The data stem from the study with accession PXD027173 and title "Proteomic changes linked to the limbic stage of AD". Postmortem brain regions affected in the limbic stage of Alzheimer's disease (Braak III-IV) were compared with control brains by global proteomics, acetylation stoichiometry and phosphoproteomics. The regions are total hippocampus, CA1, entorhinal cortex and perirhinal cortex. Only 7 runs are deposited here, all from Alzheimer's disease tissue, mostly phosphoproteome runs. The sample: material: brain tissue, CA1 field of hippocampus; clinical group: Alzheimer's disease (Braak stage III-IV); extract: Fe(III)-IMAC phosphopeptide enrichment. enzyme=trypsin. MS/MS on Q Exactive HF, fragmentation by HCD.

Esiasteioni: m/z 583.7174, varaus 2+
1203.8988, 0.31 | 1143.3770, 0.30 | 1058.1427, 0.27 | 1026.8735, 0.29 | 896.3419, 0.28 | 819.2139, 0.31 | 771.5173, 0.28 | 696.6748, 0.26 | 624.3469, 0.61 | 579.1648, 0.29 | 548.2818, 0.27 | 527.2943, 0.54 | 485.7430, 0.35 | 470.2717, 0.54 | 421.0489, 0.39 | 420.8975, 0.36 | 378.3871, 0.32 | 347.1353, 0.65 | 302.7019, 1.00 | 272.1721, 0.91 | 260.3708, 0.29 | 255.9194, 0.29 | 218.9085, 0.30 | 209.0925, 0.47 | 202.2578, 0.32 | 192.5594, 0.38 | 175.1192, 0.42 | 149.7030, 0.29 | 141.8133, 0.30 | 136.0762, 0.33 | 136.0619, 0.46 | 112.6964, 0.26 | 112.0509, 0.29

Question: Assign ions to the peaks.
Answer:
* 175.1192 = y1
* 209.0925 = b2
* 272.1721 = y2
* 470.2717 = y4
* 527.2943 = y5
* 624.3469 = y6

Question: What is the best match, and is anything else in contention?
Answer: {"(-17.03)-QPS(+79.97)S(+79.97)PGPTPR": "near certain"}